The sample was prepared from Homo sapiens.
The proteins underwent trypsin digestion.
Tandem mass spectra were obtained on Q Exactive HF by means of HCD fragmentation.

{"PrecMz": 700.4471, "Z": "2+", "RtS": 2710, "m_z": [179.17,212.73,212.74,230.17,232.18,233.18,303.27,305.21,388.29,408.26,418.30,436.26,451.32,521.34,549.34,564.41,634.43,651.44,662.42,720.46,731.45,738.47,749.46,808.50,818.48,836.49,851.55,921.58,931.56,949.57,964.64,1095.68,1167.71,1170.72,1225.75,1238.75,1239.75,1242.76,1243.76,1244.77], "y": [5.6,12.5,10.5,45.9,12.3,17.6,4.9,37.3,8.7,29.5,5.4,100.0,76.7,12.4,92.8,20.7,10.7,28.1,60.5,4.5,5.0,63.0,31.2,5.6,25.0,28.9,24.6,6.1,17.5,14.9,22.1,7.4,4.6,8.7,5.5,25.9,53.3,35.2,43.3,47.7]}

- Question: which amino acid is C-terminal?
  Lysine, K.

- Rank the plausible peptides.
  (tmtpro)-MLISSIK(tmtpro), 99%

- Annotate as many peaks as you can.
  {"b1": 436.26, "b2": 549.34, "y1": 451.32, "y4": 738.47, "b3": 662.42, "intact tag": 305.21, "b4": 749.46, "a1": 408.26, "b5": 836.49, "y3": 651.44, "b5-H2O": 818.48, "y5": 851.55, "y6": 964.64, "y2": 564.41, "b6-H2O": 931.56, "b6": 949.57, "a2": 521.34, "a3": 634.43, "a6": 921.58, "a5": 808.50, "b4-H2O": 731.45, "y4-H2O": 720.46}

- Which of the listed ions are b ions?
  b1, b2, b3, b4, b5 and b6.

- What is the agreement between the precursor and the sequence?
  Theoretical m/z = 700.4456, thus error = +2.2 ppm.

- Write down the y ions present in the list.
  y1, y2, y3, y4, y5 and y6.